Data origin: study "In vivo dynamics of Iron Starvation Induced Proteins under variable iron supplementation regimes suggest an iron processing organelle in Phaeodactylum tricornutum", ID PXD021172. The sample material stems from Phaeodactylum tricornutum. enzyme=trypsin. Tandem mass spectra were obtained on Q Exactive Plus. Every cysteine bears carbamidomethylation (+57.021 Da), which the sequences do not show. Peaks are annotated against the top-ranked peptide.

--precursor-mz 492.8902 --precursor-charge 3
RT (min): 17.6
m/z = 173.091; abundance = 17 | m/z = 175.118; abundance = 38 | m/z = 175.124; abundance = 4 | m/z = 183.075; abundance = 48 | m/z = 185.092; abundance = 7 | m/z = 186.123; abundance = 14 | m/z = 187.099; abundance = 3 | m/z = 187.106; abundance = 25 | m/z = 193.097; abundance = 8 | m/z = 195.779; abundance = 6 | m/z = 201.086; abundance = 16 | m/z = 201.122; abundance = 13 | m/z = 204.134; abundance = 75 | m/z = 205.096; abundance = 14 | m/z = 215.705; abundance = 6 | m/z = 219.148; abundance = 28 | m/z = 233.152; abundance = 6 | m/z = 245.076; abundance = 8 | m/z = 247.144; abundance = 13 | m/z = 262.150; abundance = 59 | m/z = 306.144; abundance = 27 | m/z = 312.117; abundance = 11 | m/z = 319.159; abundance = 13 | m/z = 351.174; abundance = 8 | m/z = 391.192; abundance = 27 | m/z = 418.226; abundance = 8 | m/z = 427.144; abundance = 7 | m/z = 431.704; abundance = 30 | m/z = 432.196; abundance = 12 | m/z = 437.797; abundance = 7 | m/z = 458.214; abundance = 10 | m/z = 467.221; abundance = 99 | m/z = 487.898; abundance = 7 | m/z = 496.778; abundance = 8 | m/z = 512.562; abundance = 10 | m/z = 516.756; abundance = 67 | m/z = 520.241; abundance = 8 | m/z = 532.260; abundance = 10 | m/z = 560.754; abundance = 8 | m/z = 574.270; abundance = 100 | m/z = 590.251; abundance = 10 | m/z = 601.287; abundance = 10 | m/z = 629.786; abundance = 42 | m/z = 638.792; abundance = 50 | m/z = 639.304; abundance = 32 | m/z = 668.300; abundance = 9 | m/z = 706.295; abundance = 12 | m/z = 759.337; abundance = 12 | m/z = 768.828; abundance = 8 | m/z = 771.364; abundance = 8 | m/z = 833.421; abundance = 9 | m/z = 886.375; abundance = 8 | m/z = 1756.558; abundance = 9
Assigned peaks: 175.118 (y1 +R), 262.150 (y2 +S), 391.192 (y3 +E), 520.241 (y4 +E), 706.295 (y6 +DA), 431.704 (y7²⁺ +R), 467.221 (y8²⁺ +A), 516.756 (y9²⁺ +V), 574.270 (y10²⁺ +D), 638.792 (y11²⁺ +E), 201.086 (b2 +EA), 771.364 (b7), 886.375 (b8 +D), 187.099 (y3-H2O²⁺), 458.214 (y8-H2O²⁺), 629.786 (y11-H2O²⁺), 183.075 (b2-H2O), 312.117 (b3-H2O), 427.144 (b4-H2O), 173.091 (a2), 245.076 (int. ED)
Possible identities: {"EAEDVARDAEESR": "high"}
Mods: none; Calculated monoisotopic mass: 1475.6488 Da; Mass error: -0.0 ppm; Explained intensity: 61%; Cleavages seen: 11 of 12; Source protein: EH domain-containing protein (PHATRDRAFT_42442, B7FRA9); Protein positions: 793-805; Observed mass: 1475.649 Da; Order taken from the database: E1-A2